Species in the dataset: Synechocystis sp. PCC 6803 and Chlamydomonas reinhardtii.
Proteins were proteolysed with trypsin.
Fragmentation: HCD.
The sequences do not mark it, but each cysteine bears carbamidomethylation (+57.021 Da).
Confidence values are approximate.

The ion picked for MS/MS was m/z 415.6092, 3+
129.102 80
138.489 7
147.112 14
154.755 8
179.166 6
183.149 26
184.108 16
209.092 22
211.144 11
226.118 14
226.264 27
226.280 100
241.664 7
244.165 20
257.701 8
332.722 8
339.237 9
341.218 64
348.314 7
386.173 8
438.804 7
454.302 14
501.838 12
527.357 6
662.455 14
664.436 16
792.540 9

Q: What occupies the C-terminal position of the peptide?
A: Lysine, i.e. K.

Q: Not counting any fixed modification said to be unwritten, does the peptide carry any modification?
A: None.

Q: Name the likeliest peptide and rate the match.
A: NKPIKPLIPPK
P(correct): 99%
Lower-ranked matches: none found

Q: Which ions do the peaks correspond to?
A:
- 147.112: y1+
- 244.165: y2+
- 341.218: y3+
- 454.302: y4+
- 664.436: y6+
- 332.722: y6++
- 792.540: y7+
- 501.838: y9++
- 129.102: y1-H2O+
- 226.118: b2-NH3+
- 339.237: internal-KPI
- 662.455: internal-PIKPLI

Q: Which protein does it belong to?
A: Small ribosomal subunit protein bS18c (rps18, O20032, Chlamydomonas reinhardtii), residues 49 to 59.